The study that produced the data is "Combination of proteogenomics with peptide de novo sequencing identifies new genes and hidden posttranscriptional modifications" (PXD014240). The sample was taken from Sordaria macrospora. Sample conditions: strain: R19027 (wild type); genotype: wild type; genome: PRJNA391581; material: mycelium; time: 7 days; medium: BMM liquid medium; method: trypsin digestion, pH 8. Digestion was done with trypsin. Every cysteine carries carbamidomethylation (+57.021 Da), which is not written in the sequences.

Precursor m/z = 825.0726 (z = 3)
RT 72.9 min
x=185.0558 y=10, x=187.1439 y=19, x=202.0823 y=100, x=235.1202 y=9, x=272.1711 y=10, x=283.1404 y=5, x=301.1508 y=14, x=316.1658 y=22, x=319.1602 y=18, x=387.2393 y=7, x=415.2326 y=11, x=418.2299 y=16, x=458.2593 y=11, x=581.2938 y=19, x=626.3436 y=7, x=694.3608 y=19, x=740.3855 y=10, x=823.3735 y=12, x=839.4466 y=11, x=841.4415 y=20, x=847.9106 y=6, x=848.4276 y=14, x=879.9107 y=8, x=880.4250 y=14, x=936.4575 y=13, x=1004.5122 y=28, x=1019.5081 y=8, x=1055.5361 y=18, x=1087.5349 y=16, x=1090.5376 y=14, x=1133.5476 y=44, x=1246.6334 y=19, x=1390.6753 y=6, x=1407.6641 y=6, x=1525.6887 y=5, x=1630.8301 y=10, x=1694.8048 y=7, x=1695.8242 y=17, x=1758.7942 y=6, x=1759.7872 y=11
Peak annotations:
319.16 y3 +GDK
418.23 y4 +V
581.29 y5 +Y
841.44 y7 +FL
1004.51 y8 +Y
1133.55 y9 +E
1246.63 y10 +I
458.26 b4
626.34 b6 +PA
740.39 b7 +N
839.45 b8 +V
301.15 y3-H2O
1019.51 b17-H2O^2
187.14 a2
283.14 PAN internal
Proposed sequence: TLKDPANVNNCIEYFLYVGDK
P(correct): 99%
Modified residues: only the fixed ones
Share of listed intensity explained: 40%
Backbone bonds with an ion: 11 of 20
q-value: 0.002
Source protein: Uncharacterized protein (SMACR_12071, A0A8S8ZY69)
Protein positions: 966-986
Organism: Sordaria macrospora
Observed mass: 2472.196 Da
Residues the ladder does not order: T1-D4, P5-A6, N9-C11, F15-L16, G19-K21